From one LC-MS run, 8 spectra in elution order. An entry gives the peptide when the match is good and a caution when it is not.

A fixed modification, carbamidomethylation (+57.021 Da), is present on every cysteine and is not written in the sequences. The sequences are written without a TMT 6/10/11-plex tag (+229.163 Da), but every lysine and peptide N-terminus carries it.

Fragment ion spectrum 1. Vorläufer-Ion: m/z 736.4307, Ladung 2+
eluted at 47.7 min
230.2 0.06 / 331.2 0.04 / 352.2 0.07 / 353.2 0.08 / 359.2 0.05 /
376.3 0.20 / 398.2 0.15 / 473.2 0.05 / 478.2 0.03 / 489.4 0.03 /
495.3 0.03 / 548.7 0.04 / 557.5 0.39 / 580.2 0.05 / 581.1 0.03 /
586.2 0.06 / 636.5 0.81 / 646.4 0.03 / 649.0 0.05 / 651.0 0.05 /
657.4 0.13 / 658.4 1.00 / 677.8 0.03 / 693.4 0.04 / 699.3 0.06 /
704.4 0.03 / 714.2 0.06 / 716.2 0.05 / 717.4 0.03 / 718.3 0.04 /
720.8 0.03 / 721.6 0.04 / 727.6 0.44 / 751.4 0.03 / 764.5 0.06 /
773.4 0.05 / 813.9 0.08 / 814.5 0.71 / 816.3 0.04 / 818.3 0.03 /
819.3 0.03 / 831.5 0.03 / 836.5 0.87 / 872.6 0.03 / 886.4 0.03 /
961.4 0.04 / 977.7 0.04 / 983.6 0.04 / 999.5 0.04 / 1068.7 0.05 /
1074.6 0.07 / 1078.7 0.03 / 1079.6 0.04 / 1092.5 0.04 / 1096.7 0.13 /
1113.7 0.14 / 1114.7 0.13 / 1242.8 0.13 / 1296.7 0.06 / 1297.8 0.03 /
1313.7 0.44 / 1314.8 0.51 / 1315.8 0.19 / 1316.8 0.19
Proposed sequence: ENLLDFIK, carrying a sodium ion in place of a proton (+21.982 Da) at an undetermined site, 0.90
Fragment assignments:
  331.2 a1+
  359.2 b1+
  376.3 y1+
  473.2 b2+
  489.4 y2+
  557.5 y7++
  636.5 y3+
  699.3 b4+
  727.6 p-H2O++
  773.4 y4+
  836.5 b5+
  983.6 b6+
  1068.7 a7+
  1078.7 b7-H2O+
  1079.6 b7-NH3+
  1096.7 b7+
  1113.7 y7+

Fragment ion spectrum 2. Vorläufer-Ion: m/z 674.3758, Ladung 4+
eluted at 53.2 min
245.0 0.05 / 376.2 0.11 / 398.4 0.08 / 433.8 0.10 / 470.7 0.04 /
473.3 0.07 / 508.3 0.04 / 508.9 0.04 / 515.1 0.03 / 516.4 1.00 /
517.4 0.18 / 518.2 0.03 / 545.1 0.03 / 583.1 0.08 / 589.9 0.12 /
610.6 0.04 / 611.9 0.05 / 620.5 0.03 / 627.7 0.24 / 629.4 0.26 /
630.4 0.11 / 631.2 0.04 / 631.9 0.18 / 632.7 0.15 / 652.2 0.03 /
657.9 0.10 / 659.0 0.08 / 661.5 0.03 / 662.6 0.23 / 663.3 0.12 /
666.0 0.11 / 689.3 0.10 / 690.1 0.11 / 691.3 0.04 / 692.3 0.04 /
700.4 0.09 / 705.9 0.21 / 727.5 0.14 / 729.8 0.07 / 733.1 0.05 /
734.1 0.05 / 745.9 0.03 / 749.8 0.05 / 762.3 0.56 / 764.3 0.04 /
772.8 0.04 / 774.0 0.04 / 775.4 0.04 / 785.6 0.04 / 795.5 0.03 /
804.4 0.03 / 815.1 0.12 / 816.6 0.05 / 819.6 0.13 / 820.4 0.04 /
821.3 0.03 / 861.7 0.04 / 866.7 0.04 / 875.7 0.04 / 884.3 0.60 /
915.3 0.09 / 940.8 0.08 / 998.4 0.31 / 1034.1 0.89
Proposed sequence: VAEEHAPSIVFIDEIDAIGT(-h2o)K, 0.90
Fragment assignments:
  376.2 y1+
  398.4 b5++
  433.8 b6++
  516.4 y3+
  517.4 y3+ isotope
  629.4 y4+
  630.4 y4+ isotope
  631.9 b10++
  700.4 y5+
  705.9 b11++
  762.3 b12++
  795.5 b5+
  819.6 b13++
  884.3 b14++
  915.3 y15++
  998.4 b16++

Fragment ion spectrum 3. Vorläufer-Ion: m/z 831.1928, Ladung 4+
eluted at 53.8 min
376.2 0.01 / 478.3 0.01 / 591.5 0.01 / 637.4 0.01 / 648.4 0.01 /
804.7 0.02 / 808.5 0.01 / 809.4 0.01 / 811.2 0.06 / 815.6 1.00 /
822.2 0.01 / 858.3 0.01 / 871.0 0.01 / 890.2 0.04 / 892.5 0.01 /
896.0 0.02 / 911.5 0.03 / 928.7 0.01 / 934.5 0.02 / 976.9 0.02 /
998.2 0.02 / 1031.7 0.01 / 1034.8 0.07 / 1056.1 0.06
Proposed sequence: TFIGPGGNM(ox)PGYLRPETAQGIFLNFK with a sodium ion in place of a proton (+21.982 Da) (unlocalised), 0.35; alternatively another sequence or form, 0.65
Fragment assignments:
  911.5 y23+++

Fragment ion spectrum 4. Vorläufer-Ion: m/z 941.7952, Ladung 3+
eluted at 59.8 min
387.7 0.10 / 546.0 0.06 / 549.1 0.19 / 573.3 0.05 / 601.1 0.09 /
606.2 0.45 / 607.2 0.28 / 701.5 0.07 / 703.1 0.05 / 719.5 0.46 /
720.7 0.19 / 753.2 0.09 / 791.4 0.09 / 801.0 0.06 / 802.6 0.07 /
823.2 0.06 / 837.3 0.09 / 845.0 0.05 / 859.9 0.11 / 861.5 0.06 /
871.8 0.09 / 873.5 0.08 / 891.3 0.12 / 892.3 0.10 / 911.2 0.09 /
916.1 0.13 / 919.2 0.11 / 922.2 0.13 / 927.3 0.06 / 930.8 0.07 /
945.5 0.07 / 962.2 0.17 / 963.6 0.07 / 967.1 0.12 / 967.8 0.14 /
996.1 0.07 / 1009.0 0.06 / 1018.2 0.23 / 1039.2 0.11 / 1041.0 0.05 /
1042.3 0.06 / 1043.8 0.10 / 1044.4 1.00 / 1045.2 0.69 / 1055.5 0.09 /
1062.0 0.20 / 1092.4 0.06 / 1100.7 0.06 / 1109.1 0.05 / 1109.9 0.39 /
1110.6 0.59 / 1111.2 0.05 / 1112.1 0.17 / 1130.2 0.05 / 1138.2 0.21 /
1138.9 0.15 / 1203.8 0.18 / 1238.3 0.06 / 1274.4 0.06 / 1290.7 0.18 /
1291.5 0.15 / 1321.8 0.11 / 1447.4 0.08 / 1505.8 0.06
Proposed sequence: SISALCEATGADVEEVATAIGMDQR, 0.90
Fragment assignments:
  549.1 y4+
  606.2 y5+
  719.5 y6+
  720.7 y6+ isotope
  753.2 b13++
  861.5 b6+
  891.3 y8+
  945.5 y9-NH3+
  967.1 b17++
  1062.0 y20++
  1100.7 b20-H2O++
  1109.9 b20++
  1138.2 b21++
  1203.8 b22++
  1290.7 b11+
  1291.5 b11+ isotope

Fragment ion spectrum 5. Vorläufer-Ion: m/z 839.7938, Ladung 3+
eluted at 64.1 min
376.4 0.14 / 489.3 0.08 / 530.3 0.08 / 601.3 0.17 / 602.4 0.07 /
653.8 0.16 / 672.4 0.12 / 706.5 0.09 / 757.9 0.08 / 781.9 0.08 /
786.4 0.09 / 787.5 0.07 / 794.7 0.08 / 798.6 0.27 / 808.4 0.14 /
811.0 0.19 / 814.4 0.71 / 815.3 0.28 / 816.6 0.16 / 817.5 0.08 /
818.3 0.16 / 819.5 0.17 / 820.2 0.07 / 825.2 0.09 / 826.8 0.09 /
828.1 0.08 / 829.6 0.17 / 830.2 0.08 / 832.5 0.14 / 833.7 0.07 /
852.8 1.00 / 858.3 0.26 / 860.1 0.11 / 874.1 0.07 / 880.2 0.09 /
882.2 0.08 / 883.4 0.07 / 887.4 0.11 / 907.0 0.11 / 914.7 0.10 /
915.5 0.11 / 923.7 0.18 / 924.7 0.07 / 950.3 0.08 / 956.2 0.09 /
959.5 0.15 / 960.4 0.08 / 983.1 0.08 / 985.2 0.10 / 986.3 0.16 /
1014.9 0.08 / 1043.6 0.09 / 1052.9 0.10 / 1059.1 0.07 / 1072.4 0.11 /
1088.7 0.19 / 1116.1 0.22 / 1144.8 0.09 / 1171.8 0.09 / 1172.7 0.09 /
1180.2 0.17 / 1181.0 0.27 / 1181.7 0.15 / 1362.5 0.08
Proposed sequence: LAYELYTEALGIDPNNIK with a sodium ion in place of a proton (+21.982 Da) (unlocalised), 0.40; alternatively another sequence or form, 0.60
Fragment assignments:
  376.4 y1+
  489.3 y2+
  653.8 b9++
  706.5 b4+
  814.4 y5+
  815.3 y5+ isotope
  819.5 b5+
  852.8 b13++
  1014.9 b16++
  1052.9 y16++

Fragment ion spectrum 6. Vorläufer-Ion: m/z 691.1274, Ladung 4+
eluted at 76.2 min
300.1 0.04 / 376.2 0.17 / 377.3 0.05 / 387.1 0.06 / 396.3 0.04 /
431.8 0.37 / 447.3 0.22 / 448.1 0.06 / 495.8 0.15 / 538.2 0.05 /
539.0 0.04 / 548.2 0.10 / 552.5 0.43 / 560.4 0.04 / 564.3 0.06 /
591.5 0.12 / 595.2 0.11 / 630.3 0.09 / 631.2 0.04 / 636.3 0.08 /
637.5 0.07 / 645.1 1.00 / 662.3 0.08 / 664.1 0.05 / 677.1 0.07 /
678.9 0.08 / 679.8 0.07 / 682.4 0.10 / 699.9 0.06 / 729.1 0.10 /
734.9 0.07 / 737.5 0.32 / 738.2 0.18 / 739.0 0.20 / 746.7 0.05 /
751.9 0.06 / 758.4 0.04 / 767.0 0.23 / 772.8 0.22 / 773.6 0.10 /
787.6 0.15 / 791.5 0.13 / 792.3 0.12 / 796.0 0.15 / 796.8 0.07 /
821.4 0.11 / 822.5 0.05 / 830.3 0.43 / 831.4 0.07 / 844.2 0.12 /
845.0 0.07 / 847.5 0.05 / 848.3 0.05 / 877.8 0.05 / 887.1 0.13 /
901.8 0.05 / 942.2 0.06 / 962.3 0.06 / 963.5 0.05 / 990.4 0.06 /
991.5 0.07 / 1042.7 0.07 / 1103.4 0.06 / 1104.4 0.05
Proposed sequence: YAPTEAQLNAVDALIDS(-h2o)MSLAK, 0.35; alternatively YAPTEAQLNAVDALIDSMS(-h2o)LAK, 0.35; alternatively YAPTEAQLNAVDALID(-h2o)SMSLAK, 0.15
Fragment assignments under the best match:
  376.2 y1+
  377.3 y1+ isotope
  431.8 b6++
  447.3 y2+
  448.1 y2+ isotope
  552.5 b8++
  560.4 y3+
  630.3 y10++ or y4-NH3+
  645.1 b10++
  662.3 b4+
  678.9 y11-H2O++
  737.5 y12++
  751.9 b12++
  772.8 y13++
  787.6 b13++
  791.5 b5+
  830.3 y14++
  844.2 b14++
  847.5 y6+
  990.4 b7+

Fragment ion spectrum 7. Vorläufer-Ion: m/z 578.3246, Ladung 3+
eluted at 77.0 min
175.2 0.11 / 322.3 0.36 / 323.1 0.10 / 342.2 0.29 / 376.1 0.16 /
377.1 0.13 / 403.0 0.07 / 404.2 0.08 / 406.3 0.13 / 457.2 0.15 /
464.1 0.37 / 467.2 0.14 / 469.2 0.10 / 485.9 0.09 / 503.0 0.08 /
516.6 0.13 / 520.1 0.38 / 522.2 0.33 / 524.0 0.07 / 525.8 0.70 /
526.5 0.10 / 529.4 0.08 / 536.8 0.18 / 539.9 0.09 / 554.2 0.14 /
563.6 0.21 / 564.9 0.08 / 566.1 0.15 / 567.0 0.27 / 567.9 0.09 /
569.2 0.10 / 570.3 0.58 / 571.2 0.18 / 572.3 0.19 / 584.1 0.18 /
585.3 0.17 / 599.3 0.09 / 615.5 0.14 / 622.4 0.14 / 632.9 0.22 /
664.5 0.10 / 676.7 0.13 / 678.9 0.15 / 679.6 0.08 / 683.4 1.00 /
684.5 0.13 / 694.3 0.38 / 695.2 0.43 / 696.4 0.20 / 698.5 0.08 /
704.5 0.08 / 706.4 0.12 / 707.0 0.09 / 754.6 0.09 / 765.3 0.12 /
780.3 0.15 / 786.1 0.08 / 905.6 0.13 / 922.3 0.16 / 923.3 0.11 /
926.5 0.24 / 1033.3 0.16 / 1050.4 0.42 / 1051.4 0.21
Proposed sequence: VQLLQDLQD(-h2o)FFR, 0.85; alternatively another sequence or form, 0.15
Fragment assignments:
  175.2 y1+
  322.3 y2+
  404.2 y6++
  457.2 b2+
  464.1 b6++
  469.2 y3+
  520.1 b7++
  525.8 y8++
  570.3 b3+
  571.2 b3+ isotope
  572.3 p-H2O+++
  632.9 b9++
  683.4 b4+
  684.5 b4+ isotope
  694.3 y5+
  706.4 b10++
  922.3 y7+
  923.3 y7+ isotope
  926.5 b6+
  1050.4 y8+
  1051.4 y8+ isotope

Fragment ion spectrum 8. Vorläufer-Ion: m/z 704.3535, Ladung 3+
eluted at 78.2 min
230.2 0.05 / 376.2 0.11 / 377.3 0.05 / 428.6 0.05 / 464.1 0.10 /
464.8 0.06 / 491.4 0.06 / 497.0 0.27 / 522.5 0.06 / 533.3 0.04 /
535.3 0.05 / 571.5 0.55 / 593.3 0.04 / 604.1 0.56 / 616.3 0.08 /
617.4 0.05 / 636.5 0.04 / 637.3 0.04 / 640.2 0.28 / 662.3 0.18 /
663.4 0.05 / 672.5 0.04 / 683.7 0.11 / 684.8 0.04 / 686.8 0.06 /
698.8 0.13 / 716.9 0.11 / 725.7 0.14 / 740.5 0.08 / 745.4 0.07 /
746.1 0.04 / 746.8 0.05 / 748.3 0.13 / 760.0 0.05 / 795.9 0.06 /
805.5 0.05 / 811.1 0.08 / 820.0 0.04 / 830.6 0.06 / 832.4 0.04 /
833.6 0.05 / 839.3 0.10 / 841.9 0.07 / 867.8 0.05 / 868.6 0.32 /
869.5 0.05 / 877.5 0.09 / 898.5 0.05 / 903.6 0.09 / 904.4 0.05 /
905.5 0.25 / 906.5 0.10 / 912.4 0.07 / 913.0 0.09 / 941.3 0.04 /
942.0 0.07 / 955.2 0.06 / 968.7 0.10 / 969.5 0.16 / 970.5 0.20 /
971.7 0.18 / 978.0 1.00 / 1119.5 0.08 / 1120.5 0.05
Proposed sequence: FGVEQDVDMVFASFIR, carrying a sodium ion in place of a proton (+21.982 Da) at an undetermined site, 0.90
Fragment assignments:
  533.3 b3+
  571.5 b8++
  593.3 y5+
  604.1 y10++
  662.3 b4+
  663.4 b4+ isotope
  725.7 y12++
  740.5 y6+
  760.0 b11++
  839.3 y7+ or y14++
  867.8 y15++
  877.5 a6+
  903.6 b14-H2O++
  905.5 b6+
  906.5 b6+ isotope
  912.4 b14++
  970.5 y8+

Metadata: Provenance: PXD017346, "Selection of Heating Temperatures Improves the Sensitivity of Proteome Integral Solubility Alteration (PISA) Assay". Sample organism: Homo sapiens. Sample details: material: cell line lysate. The protein sample was treated with trypsin for digestion. How were the spectra acquired? On Orbitrap Fusion, using CID. Low-resolution MS/MS; allow 0.5 m/z on fragment masses.